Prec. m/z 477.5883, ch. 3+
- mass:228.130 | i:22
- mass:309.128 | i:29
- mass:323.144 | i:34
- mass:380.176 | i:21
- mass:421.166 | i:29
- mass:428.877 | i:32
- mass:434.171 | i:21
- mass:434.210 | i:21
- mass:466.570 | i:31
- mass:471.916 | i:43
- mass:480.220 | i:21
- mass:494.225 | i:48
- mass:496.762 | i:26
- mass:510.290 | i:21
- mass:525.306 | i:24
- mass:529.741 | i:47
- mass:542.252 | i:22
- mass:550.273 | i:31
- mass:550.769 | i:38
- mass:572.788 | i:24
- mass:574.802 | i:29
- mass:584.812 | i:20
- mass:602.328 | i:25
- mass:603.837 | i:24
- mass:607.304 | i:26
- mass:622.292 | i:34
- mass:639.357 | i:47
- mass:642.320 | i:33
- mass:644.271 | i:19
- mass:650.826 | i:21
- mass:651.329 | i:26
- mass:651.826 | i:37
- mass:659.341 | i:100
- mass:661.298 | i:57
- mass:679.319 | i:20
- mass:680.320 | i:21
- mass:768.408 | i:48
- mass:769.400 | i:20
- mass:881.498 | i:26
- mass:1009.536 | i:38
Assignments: 525.306 y4, 639.357 y5 +N, 768.408 y6 +E, 881.498 y7 +L, 1009.536 y8 +Q, 659.341 y11^2 +NGH, 228.130 b2 +LN, 550.273 b5 +GHQ, 550.769 b9^2, 496.762 y8-NH3^2, 650.826 y11-NH3^2, 542.252 b9-NH3^2, 471.916 prec-NH3^3, 309.128 internal NGH, 323.144 internal GHQ, 651.329 y11-NH3^2+i, 651.826 y11-NH3^2+2i
Peptide: LNGHQLENH(cam)ALK
Confidence: very likely
Not ruled out: nothing close
Mods: carbamidomethylation on H9; Precursor mass error: +0.3 ppm; Cleavages seen: 8 of 11; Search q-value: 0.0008; Protein: Insulin-like growth factor 2 mRNA-binding protein 1 (IGF2BP1, Q9NZI8); Position in protein: 139-150; Organism: Homo sapiens

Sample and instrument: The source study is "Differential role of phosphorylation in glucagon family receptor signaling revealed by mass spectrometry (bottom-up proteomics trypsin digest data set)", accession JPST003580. The sample was prepared from Homo sapiens. Sample conditions: strain: FreeStyle 293-F; material: cells; treatment: biotinylated GCGR antagonist; dose: 1 µM; time: 10 min. The protein sample was treated with trypsin for digestion.